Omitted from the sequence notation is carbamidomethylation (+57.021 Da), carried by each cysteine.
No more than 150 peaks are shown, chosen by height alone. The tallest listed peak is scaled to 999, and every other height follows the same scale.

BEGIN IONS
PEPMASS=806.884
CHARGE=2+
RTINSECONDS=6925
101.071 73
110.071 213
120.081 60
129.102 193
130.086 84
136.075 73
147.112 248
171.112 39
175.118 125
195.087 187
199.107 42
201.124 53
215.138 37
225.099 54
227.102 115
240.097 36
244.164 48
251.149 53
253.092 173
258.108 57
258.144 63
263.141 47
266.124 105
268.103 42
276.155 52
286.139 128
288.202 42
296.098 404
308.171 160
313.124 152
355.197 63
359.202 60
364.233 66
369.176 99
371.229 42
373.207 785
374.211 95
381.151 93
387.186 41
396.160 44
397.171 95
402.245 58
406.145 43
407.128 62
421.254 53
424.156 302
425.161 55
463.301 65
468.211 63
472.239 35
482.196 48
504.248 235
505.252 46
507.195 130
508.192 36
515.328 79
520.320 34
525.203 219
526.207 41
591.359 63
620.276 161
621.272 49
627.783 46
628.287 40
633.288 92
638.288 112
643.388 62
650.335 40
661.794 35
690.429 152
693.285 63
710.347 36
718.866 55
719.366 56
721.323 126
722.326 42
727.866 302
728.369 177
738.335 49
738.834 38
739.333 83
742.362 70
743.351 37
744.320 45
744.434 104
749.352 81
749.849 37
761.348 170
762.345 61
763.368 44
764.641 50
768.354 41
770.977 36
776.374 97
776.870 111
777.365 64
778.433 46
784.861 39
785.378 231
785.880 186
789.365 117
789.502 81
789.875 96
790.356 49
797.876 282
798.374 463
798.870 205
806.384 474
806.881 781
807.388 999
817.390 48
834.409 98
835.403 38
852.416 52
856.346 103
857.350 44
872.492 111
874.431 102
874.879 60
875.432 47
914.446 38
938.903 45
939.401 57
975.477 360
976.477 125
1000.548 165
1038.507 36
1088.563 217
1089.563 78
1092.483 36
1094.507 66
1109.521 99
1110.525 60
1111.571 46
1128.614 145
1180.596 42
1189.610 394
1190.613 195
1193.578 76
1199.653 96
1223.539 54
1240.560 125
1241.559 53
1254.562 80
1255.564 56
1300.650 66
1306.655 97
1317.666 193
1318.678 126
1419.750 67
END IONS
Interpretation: [Carbamyl]-DHQTITIQEMPEK (0.99)
Share of listed intensity explained: 62%
Cleavages seen: 12 of 12
Source protein: DNA replication licensing factor MCM3 (MCM3, P25205)
Protein positions: 195-207
Species: Homo sapiens
Observed mass: 1611.753 Da
Order not shown by the fragments: none
Explained peaks:
Imm-Q: 101.071
Imm-H: 110.071
y1-H2O: 129.102
y1-NH3: 130.086
y1: 147.112
PE-CO internal: 199.107
TI internal: 215.138
PE internal: 227.102
QE-H2O internal: 240.097
QE internal: 258.108
y2-H2O: 258.144
HQ internal: 266.124
a2: 268.103
y2: 276.155
b2: 296.098
y3-H2O: 355.197
y3: 373.207
y3 13C: 374.211
a3: 396.160
b3-H2O: 406.145
b3-NH3: 407.128
b3: 424.156
b3 13C: 425.161
TIQE internal: 472.239
y4: 504.248
y4 13C: 505.252
b4-H2O: 507.195
b4: 525.203
b4 13C: 526.207
b5-H2O: 620.276
y5: 633.288
b5: 638.288
y11-H2O^2+: 650.335
y12-H2O^2+: 718.866
y12-H2O^2+ 13C: 719.366
b6-H2O: 721.323
b6-H2O 13C: 722.326
y12^2+: 727.866
y12^2+ 13C: 728.369
b6: 739.333
y6-NH3: 744.320
y6: 761.348
y6 13C: 762.345
precursor-H2O^2+: 797.876
precursor-NH3^2+: 798.374
precursor-NH3^2+ 13C: 798.870
precursor^2+: 806.881
precursor^2+ 13C: 807.388
b7-H2O: 834.409
b7: 852.416
y7: 874.431
y7 13C: 875.432
y8: 975.477
y8 13C: 976.477
y9: 1088.563
y9 13C: 1089.563
b9-NH3: 1092.483
b9: 1109.521
b9 13C: 1110.525
y10: 1189.610
y10 13C: 1190.613
b10-NH3: 1223.539
b10: 1240.560
b10 13C: 1241.559
y11-NH3: 1300.650
y11: 1317.666
y11 13C: 1318.678

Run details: The sample is from Homo sapiens. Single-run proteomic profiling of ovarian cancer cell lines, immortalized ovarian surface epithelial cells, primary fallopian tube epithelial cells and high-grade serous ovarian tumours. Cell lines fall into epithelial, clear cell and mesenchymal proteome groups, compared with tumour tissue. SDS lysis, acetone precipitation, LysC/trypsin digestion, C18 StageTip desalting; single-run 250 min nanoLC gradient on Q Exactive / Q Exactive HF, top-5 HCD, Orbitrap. Experimental condition: material: cell line; strain: 59M. The proteins had been digested by trypsin. Fragmentation type: HCD.